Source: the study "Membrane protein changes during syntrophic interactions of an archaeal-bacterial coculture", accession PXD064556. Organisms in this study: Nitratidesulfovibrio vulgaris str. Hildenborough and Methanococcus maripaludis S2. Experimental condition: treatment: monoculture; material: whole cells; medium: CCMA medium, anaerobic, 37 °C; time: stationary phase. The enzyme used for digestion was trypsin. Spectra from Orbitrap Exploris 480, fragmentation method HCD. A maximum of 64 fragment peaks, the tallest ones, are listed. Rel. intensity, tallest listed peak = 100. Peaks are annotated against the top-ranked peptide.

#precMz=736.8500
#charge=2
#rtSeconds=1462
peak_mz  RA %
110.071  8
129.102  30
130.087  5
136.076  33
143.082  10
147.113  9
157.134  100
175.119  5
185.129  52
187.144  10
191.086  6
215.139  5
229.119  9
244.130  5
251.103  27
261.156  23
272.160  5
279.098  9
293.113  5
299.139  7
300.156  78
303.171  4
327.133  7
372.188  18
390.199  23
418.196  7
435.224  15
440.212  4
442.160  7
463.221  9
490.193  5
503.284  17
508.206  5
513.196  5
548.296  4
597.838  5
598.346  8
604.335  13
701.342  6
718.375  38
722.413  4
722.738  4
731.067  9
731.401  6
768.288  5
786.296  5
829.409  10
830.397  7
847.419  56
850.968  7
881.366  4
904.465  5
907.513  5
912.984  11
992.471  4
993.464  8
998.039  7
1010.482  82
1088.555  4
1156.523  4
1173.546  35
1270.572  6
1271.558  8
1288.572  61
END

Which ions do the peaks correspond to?
129.102: y_1-H2O
130.087: y_1-NH3
136.076: imm. Y
147.113: y_1
157.134: a_2
185.129: b_2
187.144: internal TI-CO
215.139: internal TI
229.119: internal LD
244.130: y_2-NH3
251.103: internal DY-CO
261.156: y_2
272.160: a_3
279.098: internal DY
293.113: internal YE
299.139: internal YY-CO
300.156: b_3
327.133: internal YY
372.188: y_3-H2O
390.199: y_3
435.224: a_4
442.160: internal DYY
463.221: b_4
503.284: y_4
508.206: internal YENT
604.335: y_5
718.375: y_6
829.409: y_7-H2O
830.397: y_7-NH3
847.419: y_7
992.471: y_8-H2O
993.464: y_8-NH3
1010.482: y_8
1156.523: y_9-NH3
1173.546: y_9
1270.572: y_10-H2O
1288.572: y_10

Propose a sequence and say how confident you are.
ALDYYENTIENK
Estimated probability: 0.99
Alternatives: none in contention

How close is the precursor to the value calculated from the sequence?
Calc. m/z 736.8488, error +1.6 ppm.

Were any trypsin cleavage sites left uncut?
No.

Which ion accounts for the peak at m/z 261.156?
Peak m/z 261.156 -> y_2: the last 2 residues (NK), charge 1+.

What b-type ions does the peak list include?
b2, b3 and b4.